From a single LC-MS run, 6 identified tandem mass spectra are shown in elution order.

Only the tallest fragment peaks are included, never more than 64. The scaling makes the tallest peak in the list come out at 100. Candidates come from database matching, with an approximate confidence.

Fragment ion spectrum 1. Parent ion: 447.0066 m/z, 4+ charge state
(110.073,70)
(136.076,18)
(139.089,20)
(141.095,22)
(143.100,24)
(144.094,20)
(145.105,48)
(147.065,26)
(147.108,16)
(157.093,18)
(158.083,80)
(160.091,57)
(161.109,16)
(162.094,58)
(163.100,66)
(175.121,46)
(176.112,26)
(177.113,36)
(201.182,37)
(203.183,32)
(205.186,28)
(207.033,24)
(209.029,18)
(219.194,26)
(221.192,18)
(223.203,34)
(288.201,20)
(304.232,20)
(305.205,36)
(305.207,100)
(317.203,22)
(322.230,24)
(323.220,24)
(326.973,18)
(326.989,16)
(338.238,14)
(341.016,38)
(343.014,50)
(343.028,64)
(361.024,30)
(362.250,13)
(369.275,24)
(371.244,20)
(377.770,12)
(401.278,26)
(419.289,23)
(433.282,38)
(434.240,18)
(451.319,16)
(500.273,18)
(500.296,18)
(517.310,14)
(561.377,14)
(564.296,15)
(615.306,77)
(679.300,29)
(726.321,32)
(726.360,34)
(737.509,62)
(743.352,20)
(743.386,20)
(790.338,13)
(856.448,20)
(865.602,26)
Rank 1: (+304.21)-K(+304.21)QLQDEM(+15.99)LR (high, 90%)
Calculated mass: 1784.0076 Da
Precursor error: -5.8 ppm
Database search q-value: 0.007
Taxon: Felis catus
Annotation:
(110.073,70) <unknown>
(136.076,18) <unknown>
(139.089,20) <unknown>
(141.095,22) <unknown>
(143.100,24) <unknown>
(144.094,20) <unknown>
(145.105,48) <unknown>
(147.065,26) <unknown>
(147.108,16) <unknown>
(157.093,18) <unknown>
(158.083,80) <unknown>
(160.091,57) <unknown>
(161.109,16) <unknown>
(162.094,58) <unknown>
(163.100,66) <unknown>
(175.121,46) <y1+>
(176.112,26) <unknown>
(177.113,36) <unknown>
(201.182,37) <unknown>
(203.183,32) <unknown>
(205.186,28) <unknown>
(207.033,24) <unknown>
(209.029,18) <unknown>
(219.194,26) <unknown>
(221.192,18) <unknown>
(223.203,34) <unknown>
(288.201,20) <y2+>
(304.232,20) <unknown>
(305.205,36) <unknown>
(305.207,100) <unknown>
(317.203,22) <unknown>
(322.230,24) <unknown>
(323.220,24) <unknown>
(326.973,18) <unknown>
(326.989,16) <unknown>
(338.238,14) <unknown>
(341.016,38) <unknown>
(343.014,50) <unknown>
(343.028,64) <unknown>
(361.024,30) <unknown>
(362.250,13) <unknown>
(369.275,24) <unknown>
(371.244,20) <unknown>
(377.770,12) <unknown>
(401.278,26) <unknown>
(419.289,23) <unknown>
(433.282,38) <b2++>
(434.240,18) <unknown>
(451.319,16) <unknown>
(500.273,18) <unknown>
(500.296,18) <unknown>
(517.310,14) <unknown>
(561.377,14) <unknown>
(564.296,15) <unknown>
(615.306,77) <y5-CH4SO+>
(679.300,29) <y5+>
(726.321,32) <unknown>
(726.360,34) <unknown>
(737.509,62) <b1+>
(743.352,20) <unknown>
(743.386,20) <unknown>
(790.338,13) <y6-NH3+>
(856.448,20) <y7-CH4SO+>
(865.602,26) <unknown>

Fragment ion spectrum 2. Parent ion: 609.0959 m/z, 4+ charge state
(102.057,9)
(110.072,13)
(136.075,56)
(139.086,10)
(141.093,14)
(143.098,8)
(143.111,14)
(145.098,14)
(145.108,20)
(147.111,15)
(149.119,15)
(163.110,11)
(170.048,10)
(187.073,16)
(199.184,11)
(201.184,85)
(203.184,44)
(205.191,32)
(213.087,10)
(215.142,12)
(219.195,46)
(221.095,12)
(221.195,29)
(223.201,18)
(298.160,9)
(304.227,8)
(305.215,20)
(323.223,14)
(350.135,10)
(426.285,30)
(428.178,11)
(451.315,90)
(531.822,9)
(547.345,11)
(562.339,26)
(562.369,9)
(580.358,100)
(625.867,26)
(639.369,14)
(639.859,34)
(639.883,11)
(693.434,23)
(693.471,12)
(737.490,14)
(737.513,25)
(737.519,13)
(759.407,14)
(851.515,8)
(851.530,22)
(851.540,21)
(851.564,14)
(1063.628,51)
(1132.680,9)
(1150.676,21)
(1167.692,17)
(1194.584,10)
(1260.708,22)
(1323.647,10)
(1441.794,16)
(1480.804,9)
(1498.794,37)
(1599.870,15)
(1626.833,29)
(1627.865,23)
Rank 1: (+304.21)-K(+304.21)NPDSQYGELIEK(+304.21) (very high, 99%)
Calculated mass: 2432.3679 Da
Precursor error: -5.5 ppm
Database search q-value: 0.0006
Taxon: Felis catus
Annotation:
(102.057,9) <unknown>
(110.072,13) <unknown>
(136.075,56) <Y immonium>
(139.086,10) <unknown>
(141.093,14) <unknown>
(143.098,8) <unknown>
(143.111,14) <unknown>
(145.098,14) <unknown>
(145.108,20) <unknown>
(147.111,15) <unknown>
(149.119,15) <unknown>
(163.110,11) <unknown>
(170.048,10) <unknown>
(187.073,16) <unknown>
(199.184,11) <unknown>
(201.184,85) <unknown>
(203.184,44) <unknown>
(205.191,32) <unknown>
(213.087,10) <unknown>
(215.142,12) <unknown>
(219.195,46) <unknown>
(221.095,12) <unknown>
(221.195,29) <unknown>
(223.201,18) <unknown>
(298.160,9) <unknown>
(304.227,8) <unknown>
(305.215,20) <unknown>
(323.223,14) <unknown>
(350.135,10) <int. YGE>
(426.285,30) <b2++>
(428.178,11) <int. PDSQ>
(451.315,90) <y1+>
(531.822,9) <unknown>
(547.345,11) <unknown>
(562.339,26) <unknown>
(562.369,9) <unknown>
(580.358,100) <y2+>
(625.867,26) <unknown>
(639.369,14) <unknown>
(639.859,34) <b6++>
(639.883,11) <unknown>
(693.434,23) <y3+>
(693.471,12) <unknown>
(737.490,14) <unknown>
(737.513,25) <b1+>
(737.519,13) <unknown>
(759.407,14) <unknown>
(851.515,8) <unknown>
(851.530,22) <unknown>
(851.540,21) <unknown>
(851.564,14) <b2+>
(1063.628,51) <b4+>
(1132.680,9) <unknown>
(1150.676,21) <b5+>
(1167.692,17) <unknown>
(1194.584,10) <unknown>
(1260.708,22) <b6-H2O+>
(1323.647,10) <unknown>
(1441.794,16) <b7+>
(1480.804,9) <b8-H2O+>
(1498.794,37) <b8+>
(1599.870,15) <unknown>
(1626.833,29) <unknown>
(1627.865,23) <b9+>

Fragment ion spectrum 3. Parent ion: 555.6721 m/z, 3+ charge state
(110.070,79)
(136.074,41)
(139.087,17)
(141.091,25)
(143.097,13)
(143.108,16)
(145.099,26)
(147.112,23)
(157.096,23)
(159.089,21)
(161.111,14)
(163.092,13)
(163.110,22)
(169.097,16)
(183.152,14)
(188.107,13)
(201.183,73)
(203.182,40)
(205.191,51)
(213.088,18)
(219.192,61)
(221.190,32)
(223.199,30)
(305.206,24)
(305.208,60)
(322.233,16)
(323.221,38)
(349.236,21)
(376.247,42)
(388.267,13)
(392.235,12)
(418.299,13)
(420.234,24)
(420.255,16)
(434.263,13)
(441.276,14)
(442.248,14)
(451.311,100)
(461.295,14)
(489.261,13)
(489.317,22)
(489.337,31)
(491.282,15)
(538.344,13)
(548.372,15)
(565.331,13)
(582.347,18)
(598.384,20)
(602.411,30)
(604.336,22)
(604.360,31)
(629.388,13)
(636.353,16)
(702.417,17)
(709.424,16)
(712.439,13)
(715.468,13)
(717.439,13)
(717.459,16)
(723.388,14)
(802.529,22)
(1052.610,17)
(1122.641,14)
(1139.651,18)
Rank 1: (+304.21)-ALLLSHQFK(+304.21) (high, 90%)
Calculated mass: 1664.0235 Da
Precursor error: -17.4 ppm
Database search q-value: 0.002
Taxon: Felis catus
Annotation:
(110.070,79) <H immonium>
(136.074,41) <unknown>
(139.087,17) <unknown>
(141.091,25) <unknown>
(143.097,13) <unknown>
(143.108,16) <unknown>
(145.099,26) <unknown>
(147.112,23) <unknown>
(157.096,23) <unknown>
(159.089,21) <unknown>
(161.111,14) <unknown>
(163.092,13) <unknown>
(163.110,22) <unknown>
(169.097,16) <unknown>
(183.152,14) <unknown>
(188.107,13) <unknown>
(201.183,73) <unknown>
(203.182,40) <unknown>
(205.191,51) <unknown>
(213.088,18) <unknown>
(219.192,61) <unknown>
(221.190,32) <unknown>
(223.199,30) <unknown>
(305.206,24) <unknown>
(305.208,60) <tag ion>
(322.233,16) <unknown>
(323.221,38) <unknown>
(349.236,21) <unknown>
(376.247,42) <b1+>
(388.267,13) <unknown>
(392.235,12) <unknown>
(418.299,13) <unknown>
(420.234,24) <unknown>
(420.255,16) <unknown>
(434.263,13) <unknown>
(441.276,14) <unknown>
(442.248,14) <unknown>
(451.311,100) <y1+>
(461.295,14) <b6-H2O++>
(489.261,13) <unknown>
(489.317,22) <unknown>
(489.337,31) <b2+>
(491.282,15) <unknown>
(538.344,13) <unknown>
(548.372,15) <unknown>
(565.331,13) <unknown>
(582.347,18) <unknown>
(598.384,20) <y2+>
(602.411,30) <b3+>
(604.336,22) <unknown>
(604.360,31) <unknown>
(629.388,13) <unknown>
(636.353,16) <unknown>
(702.417,17) <unknown>
(709.424,16) <y3-NH3+>
(712.439,13) <unknown>
(715.468,13) <unknown>
(717.439,13) <unknown>
(717.459,16) <unknown>
(723.388,14) <unknown>
(802.529,22) <b5+>
(1052.610,17) <unknown>
(1122.641,14) <unknown>
(1139.651,18) <unknown>

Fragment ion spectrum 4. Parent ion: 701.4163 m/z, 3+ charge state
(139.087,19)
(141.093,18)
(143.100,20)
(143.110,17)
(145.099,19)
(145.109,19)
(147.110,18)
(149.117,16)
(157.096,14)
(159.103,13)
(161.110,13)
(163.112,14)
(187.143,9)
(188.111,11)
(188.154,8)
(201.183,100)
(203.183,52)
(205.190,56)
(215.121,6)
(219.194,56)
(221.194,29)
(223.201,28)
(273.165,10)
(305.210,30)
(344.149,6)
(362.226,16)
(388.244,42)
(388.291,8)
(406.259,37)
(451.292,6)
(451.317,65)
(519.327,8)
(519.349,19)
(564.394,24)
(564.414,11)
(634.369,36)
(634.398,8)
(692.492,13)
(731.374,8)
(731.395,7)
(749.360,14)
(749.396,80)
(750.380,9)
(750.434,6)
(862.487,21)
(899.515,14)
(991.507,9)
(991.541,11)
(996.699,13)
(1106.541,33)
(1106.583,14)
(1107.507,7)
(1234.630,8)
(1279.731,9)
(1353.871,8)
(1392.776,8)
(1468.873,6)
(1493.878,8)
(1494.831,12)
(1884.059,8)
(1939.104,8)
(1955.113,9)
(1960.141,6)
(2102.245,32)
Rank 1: (+304.21)-TIDDLEDK(+304.21)LK(+304.21) (very high, 99%)
Calculated mass: 2101.2399 Da
Precursor error: -6.1 ppm
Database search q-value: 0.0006
Taxon: Felis catus
Annotation:
(139.087,19) <unknown>
(141.093,18) <unknown>
(143.100,20) <unknown>
(143.110,17) <unknown>
(145.099,19) <unknown>
(145.109,19) <unknown>
(147.110,18) <unknown>
(149.117,16) <unknown>
(157.096,14) <unknown>
(159.103,13) <unknown>
(161.110,13) <unknown>
(163.112,14) <unknown>
(187.143,9) <unknown>
(188.111,11) <unknown>
(188.154,8) <unknown>
(201.183,100) <unknown>
(203.183,52) <unknown>
(205.190,56) <unknown>
(215.121,6) <unknown>
(219.194,56) <unknown>
(221.194,29) <unknown>
(223.201,28) <unknown>
(273.165,10) <unknown>
(305.210,30) <tag ion>
(344.149,6) <unknown>
(362.226,16) <unknown>
(388.244,42) <unknown>
(388.291,8) <unknown>
(406.259,37) <b1+>
(451.292,6) <unknown>
(451.317,65) <y1+>
(519.327,8) <unknown>
(519.349,19) <b2+>
(564.394,24) <y2+>
(564.414,11) <unknown>
(634.369,36) <b3+>
(634.398,8) <unknown>
(692.492,13) <unknown>
(731.374,8) <unknown>
(731.395,7) <b4-H2O+>
(749.360,14) <unknown>
(749.396,80) <b4+>
(750.380,9) <unknown>
(750.434,6) <unknown>
(862.487,21) <b5+>
(899.515,14) <unknown>
(991.507,9) <unknown>
(991.541,11) <b6+>
(996.699,13) <y3+>
(1106.541,33) <b7+>
(1106.583,14) <unknown>
(1107.507,7) <unknown>
(1234.630,8) <unknown>
(1279.731,9) <unknown>
(1353.871,8) <y6+>
(1392.776,8) <unknown>
(1468.873,6) <y7+>
(1493.878,8) <unknown>
(1494.831,12) <unknown>
(1884.059,8) <unknown>
(1939.104,8) <unknown>
(1955.113,9) <unknown>
(1960.141,6) <unknown>
(2102.245,32) <precursor+>

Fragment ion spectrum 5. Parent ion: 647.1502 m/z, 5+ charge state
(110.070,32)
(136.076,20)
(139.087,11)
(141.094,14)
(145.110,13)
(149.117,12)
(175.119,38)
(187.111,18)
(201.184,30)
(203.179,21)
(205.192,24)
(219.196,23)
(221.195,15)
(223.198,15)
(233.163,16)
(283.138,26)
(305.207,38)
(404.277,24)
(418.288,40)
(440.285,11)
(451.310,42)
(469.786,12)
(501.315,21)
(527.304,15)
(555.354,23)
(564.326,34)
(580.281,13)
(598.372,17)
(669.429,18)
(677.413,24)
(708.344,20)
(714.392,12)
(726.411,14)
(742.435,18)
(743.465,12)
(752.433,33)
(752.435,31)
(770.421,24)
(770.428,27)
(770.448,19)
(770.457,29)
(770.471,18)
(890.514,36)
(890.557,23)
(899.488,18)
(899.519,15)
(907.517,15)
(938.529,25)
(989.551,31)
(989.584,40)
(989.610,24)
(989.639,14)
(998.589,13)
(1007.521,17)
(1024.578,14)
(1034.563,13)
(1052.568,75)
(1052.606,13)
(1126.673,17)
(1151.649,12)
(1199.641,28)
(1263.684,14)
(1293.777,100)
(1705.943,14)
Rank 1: (+304.21)-LHGGTPANFLDVGGGATVHQVTEAFK(+304.21) (high, 90%)
Calculated mass: 3230.7298 Da
Precursor error: -4.7 ppm
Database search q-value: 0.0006
Taxon: Felis catus
Annotation:
(110.070,32) <H immonium>
(136.076,20) <unknown>
(139.087,11) <unknown>
(141.094,14) <unknown>
(145.110,13) <unknown>
(149.117,12) <unknown>
(175.119,38) <unknown>
(187.111,18) <unknown>
(201.184,30) <unknown>
(203.179,21) <unknown>
(205.192,24) <unknown>
(219.196,23) <unknown>
(221.195,15) <unknown>
(223.198,15) <unknown>
(233.163,16) <unknown>
(283.138,26) <int. PAN>
(305.207,38) <unknown>
(404.277,24) <unknown>
(418.288,40) <unknown>
(440.285,11) <unknown>
(451.310,42) <y1+>
(469.786,12) <unknown>
(501.315,21) <unknown>
(527.304,15) <unknown>
(555.354,23) <b2+>
(564.326,34) <unknown>
(580.281,13) <unknown>
(598.372,17) <unknown>
(669.429,18) <y3+>
(677.413,24) <unknown>
(708.344,20) <unknown>
(714.392,12) <b11++>
(726.411,14) <unknown>
(742.435,18) <unknown>
(743.465,12) <unknown>
(752.433,33) <unknown>
(752.435,31) <b5-H2O+>
(770.421,24) <unknown>
(770.428,27) <unknown>
(770.448,19) <b5+>
(770.457,29) <unknown>
(770.471,18) <unknown>
(890.514,36) <unknown>
(890.557,23) <unknown>
(899.488,18) <unknown>
(899.519,15) <y5+>
(907.517,15) <unknown>
(938.529,25) <b7+>
(989.551,31) <unknown>
(989.584,40) <unknown>
(989.610,24) <unknown>
(989.639,14) <unknown>
(998.589,13) <y6+>
(1007.521,17) <unknown>
(1024.578,14) <a8+>
(1034.563,13) <b8-H2O+>
(1052.568,75) <b8+>
(1052.606,13) <unknown>
(1126.673,17) <unknown>
(1151.649,12) <unknown>
(1199.641,28) <b9+>
(1263.684,14) <y8+>
(1293.777,100) <unknown>
(1705.943,14) <y14+>

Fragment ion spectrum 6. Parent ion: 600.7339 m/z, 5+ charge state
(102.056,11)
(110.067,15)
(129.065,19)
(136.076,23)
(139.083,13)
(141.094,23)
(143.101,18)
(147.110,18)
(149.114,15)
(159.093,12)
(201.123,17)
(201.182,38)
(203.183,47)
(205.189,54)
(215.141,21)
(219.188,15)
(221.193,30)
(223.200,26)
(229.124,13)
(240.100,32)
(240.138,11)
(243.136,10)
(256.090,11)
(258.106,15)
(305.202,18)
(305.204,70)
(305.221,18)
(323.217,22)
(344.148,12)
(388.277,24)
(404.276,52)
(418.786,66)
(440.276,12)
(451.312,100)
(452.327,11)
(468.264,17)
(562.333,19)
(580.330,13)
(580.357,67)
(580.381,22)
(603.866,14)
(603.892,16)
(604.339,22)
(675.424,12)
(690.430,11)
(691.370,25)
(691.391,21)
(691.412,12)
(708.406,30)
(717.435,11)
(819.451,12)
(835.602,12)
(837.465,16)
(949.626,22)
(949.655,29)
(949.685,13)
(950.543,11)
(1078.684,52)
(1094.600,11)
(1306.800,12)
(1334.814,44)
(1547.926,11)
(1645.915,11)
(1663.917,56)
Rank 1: (+304.21)-VK(+304.21)LEQQVDDLEGSLEQEK(+304.21) (very high, 99%)
Calculated mass: 2998.6591 Da
Precursor error: -8.6 ppm
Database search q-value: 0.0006
Taxon: Felis catus
Annotation:
(102.056,11) <unknown>
(110.067,15) <unknown>
(129.065,19) <unknown>
(136.076,23) <unknown>
(139.083,13) <unknown>
(141.094,23) <unknown>
(143.101,18) <unknown>
(147.110,18) <unknown>
(149.114,15) <unknown>
(159.093,12) <unknown>
(201.123,17) <unknown>
(201.182,38) <unknown>
(203.183,47) <unknown>
(205.189,54) <unknown>
(215.141,21) <unknown>
(219.188,15) <unknown>
(221.193,30) <unknown>
(223.200,26) <unknown>
(229.124,13) <unknown>
(240.100,32) <unknown>
(240.138,11) <unknown>
(243.136,10) <unknown>
(256.090,11) <unknown>
(258.106,15) <unknown>
(305.202,18) <unknown>
(305.204,70) <unknown>
(305.221,18) <unknown>
(323.217,22) <unknown>
(344.148,12) <unknown>
(388.277,24) <unknown>
(404.276,52) <b1+>
(418.786,66) <b2++>
(440.276,12) <unknown>
(451.312,100) <y1+>
(452.327,11) <unknown>
(468.264,17) <unknown>
(562.333,19) <unknown>
(580.330,13) <unknown>
(580.357,67) <y2+>
(580.381,22) <unknown>
(603.866,14) <unknown>
(603.892,16) <b5++>
(604.339,22) <unknown>
(675.424,12) <int. K(+304.21)LE>
(690.430,11) <unknown>
(691.370,25) <unknown>
(691.391,21) <y3-NH3+>
(691.412,12) <unknown>
(708.406,30) <y3+>
(717.435,11) <b7++>
(819.451,12) <y4-H2O+>
(835.602,12) <unknown>
(837.465,16) <y4+>
(949.626,22) <unknown>
(949.655,29) <b3+>
(949.685,13) <unknown>
(950.543,11) <y5+>
(1078.684,52) <b4+>
(1094.600,11) <y7+>
(1306.800,12) <unknown>
(1334.814,44) <b6+>
(1547.926,11) <unknown>
(1645.915,11) <b9-H2O+>
(1663.917,56) <b9+>

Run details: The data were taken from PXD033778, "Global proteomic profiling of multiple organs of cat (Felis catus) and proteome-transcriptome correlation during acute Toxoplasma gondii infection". The biological material was derived from Felis catus. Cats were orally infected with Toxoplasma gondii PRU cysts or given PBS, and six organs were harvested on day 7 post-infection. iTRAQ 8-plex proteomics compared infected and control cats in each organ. The sample: time: 7 days post-infection. Protease used: trypsin. Tandem mass spectra were obtained on TripleTOF 5600.